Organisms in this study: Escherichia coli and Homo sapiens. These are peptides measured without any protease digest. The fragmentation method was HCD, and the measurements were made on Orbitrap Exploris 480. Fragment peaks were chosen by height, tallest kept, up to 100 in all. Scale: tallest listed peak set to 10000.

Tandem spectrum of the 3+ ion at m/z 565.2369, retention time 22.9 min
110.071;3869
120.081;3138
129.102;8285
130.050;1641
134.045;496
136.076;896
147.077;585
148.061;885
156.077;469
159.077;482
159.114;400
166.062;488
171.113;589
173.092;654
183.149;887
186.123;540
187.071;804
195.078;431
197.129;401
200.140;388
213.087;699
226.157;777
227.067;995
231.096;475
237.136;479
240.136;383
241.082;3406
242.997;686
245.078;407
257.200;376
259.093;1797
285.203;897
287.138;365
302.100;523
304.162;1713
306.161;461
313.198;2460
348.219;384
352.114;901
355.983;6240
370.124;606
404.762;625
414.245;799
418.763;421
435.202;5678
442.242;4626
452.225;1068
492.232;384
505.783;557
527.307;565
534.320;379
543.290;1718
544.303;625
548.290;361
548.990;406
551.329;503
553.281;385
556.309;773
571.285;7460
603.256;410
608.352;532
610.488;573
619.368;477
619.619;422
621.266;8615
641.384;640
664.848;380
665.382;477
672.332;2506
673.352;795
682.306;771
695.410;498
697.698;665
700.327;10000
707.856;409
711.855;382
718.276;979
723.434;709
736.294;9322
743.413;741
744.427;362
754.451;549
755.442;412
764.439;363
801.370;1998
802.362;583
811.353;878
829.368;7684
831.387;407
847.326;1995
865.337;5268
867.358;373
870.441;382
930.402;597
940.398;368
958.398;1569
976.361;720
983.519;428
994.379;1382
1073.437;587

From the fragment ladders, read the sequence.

With m/z 565.2369 and charge 3+, the precursor has a neutral mass of 1692.689 Da.

y ladder as read from the C-terminus, with water plus a proton (19.018) as the base:
y1 148.061: +129.043 = E
y2 304.162: +156.101 = R
y3 435.202: +131.040 = M
y ion 621.266: +186.064 = maybe W, or A + D, or E + G; order not shown
y ion 736.294: +115.028 = D
y ion 865.337: +129.043 = E
y ion 994.379: +129.042 = E
Spacing between the final y ion and MH+: 699.32 = residues not identified by this step

b ladder from the N-terminus, baseline proton = 1.007:
b ion 313.198: +312.191 = maybe R + R
b ion 442.242: +129.044 = E
b ion 571.285: +129.043 = E
b ion 700.327: +129.042 = E
b ion 829.368: +129.041 = E
b ion 1073.437: +244.069 = maybe D + E, or M(+15.99) + P; order not shown

Reading, N- to C-terminus: <312.191>EEEEED<186.064>MRE (unresolved stretches are given as masses).

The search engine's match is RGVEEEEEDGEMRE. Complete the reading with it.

RGV accounts for the 312.191 gap (calc. 312.191).
GE accounts for the 186.064 gap (calc. 186.064).
The peptide's calculated mass is 1692.690 Da.

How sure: 0.99
Fragment assignments: 130.050 is y1-H2O, 148.061 is y1, 159.077 is internal GE-CO, 187.071 is internal GE, 227.067 is internal ED-H2O, 231.096 is internal EE-CO, 241.082 is internal EE-H2O, 245.078 is internal ED, 259.093 is internal EE, 285.203 is a3, 287.138 is y2-NH3, 302.100 is internal EDG, 304.162 is y2, 313.198 is b3, 414.245 is a4, 435.202 is y3, 442.242 is b4, 543.290 is a5, 571.285 is b5, 603.256 is y5-H2O, 621.266 is y5, 672.332 is a6, 700.327 is b6, 718.276 is y6-H2O, 736.294 is y6, 801.370 is a7, 811.353 is b7-H2O, 829.368 is b7, 847.326 is y7-H2O, 865.337 is y7, 940.398 is b8-H2O, 976.361 is y8-H2O, 994.379 is y8, 1073.437 is b9